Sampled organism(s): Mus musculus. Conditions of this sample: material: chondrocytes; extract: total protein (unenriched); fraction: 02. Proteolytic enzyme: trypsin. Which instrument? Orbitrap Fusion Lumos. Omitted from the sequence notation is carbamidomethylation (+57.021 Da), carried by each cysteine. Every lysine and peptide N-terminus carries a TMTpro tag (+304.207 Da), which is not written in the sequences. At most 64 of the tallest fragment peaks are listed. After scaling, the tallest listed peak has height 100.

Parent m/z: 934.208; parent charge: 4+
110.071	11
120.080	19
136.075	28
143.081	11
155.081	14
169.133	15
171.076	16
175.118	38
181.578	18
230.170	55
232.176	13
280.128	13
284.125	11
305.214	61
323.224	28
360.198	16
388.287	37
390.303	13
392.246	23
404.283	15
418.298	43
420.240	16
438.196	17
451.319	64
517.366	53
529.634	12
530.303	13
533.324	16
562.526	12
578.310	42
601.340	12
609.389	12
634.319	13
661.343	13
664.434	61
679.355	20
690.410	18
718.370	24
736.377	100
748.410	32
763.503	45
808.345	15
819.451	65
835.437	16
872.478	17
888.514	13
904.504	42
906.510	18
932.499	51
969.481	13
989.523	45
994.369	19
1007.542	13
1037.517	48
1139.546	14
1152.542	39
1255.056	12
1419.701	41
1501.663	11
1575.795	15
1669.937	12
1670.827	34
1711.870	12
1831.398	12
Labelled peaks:
- y1 +R, 175.118
- y3 +GQ, 360.198
- y5 +GL, 530.303
- y6 +A, 601.340
- y7 +F, 748.410
- y8 +A, 819.451
- y10 +MS, 1037.517
- y11 +D, 1152.542
- y14 +PGI, 1419.701
- y17 +PPG, 1670.827
- y20(2+) +PP(ox)G, 969.481
- y24(2+), 1139.546
- b1 +S, 392.246
- b3 +GE, 578.310
- b4 +T, 679.355
- b5 +G, 736.377
- b7 +PV, 932.499
- b8 +G, 989.523
- b4-H2O, 661.343
- b5-H2O, 718.370
- a7, 904.504
- int. GP(ox)-CO, 143.081
- int. GP, 155.081
- int. GP(ox), 171.076
- int. GP(ox)P(ox), 284.125
- int. PGP(ox)P(ox)G, 438.196
- F immonium, 120.080
- whole tag, 305.214
Best match: SGETGPVGP(ox)P(ox)GSPGP(ox)P(ox)GPP(ox)GPPGPGIDMSAFAGLGQR
Confidence: speculative
Competing matches: SGETGPVGPP(ox)GSP(ox)GP(ox)P(ox)GP(ox)PGPPGPGIDMSAFAGLGQR, speculative; SGETGPVGP(ox)P(ox)GSP(ox)GPP(ox)GP(ox)PGPPGPGIDMSAFAGLGQR, speculative; SGETGPVGP(ox)P(ox)GSPGP(ox)P(ox)GPPGPP(ox)GPGIDMSAFAGLGQR, speculative
Observed mass: 3732.803 Da